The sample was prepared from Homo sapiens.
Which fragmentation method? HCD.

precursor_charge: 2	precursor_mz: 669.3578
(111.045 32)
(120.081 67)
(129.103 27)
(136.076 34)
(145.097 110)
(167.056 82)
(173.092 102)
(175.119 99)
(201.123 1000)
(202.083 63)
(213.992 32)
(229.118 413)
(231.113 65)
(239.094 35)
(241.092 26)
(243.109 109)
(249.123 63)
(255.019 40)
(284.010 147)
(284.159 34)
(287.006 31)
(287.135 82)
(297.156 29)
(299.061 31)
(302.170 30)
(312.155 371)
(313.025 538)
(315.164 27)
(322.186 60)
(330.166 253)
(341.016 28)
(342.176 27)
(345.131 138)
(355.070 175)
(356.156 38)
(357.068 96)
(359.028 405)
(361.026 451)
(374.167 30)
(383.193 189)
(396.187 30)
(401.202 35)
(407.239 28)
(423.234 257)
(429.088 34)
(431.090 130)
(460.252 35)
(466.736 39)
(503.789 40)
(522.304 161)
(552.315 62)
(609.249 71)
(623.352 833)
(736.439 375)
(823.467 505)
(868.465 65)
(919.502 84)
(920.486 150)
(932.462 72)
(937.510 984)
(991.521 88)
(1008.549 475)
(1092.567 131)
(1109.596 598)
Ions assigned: [(175.12, "y1 +R"), (322.19, "y2 +F"), (423.23, "y3 +T"), (522.30, "y4 +V"), (623.35, "y5 +T"), (736.44, "y6 +I"), (823.47, "y7 +S"), (937.51, "y8 +N"), (1008.55, "y9 +A"), (1109.60, "y10 +T"), (229.12, "b2 +DI"), (330.17, "b3 +T"), (401.20, "b4 +A"), (919.50, "y8-H2O"), (920.49, "y8-NH3"), (460.25, "y8-H2O++"), (991.52, "y9-NH3"), (1092.57, "y10-NH3"), (312.16, "b3-H2O"), (383.19, "b4-H2O"), (201.12, "a2"), (302.17, "a3"), (145.10, "internal TA-CO"), (173.09, "internal TA"), (202.08, "internal NS"), (231.11, "internal TF-H2O"), (249.12, "internal TF"), (287.14, "internal TAN"), (297.16, "internal NSI-H2O"), (315.16, "internal NSI"), (374.17, "internal TANS"), (120.08, "F immonium")]
Suggested sequence: DITANSITVTFR (prob. 0.99)
Modifications: none | Precursor error: +1.8 ppm | Protein match: Chromobox protein homolog 7 (CBX7, O95931) | Protein positions: 224-235 | Neutral mass: 1336.701 Da | Order not fixed by the main ion series: D1-I2